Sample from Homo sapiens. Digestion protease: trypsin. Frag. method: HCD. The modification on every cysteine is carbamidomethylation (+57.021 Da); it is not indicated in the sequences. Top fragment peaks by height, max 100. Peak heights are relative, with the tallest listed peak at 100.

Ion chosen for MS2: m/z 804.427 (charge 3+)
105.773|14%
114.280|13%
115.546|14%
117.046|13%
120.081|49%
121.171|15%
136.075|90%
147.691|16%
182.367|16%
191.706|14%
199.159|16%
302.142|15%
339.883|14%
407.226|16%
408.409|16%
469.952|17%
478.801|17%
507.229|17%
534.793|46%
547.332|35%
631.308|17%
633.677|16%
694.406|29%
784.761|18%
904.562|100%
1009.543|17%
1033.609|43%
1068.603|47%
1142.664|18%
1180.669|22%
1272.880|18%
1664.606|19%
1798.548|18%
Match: NM(+15.99)NVRPLLNYFEPLFTWLK, 60%
Peak identities: 547.33 [y4+], 694.41 [y5+ +F], 631.31 [b5+], 534.79 [b9++], 120.08 [imm. F], 136.08 [imm. Y]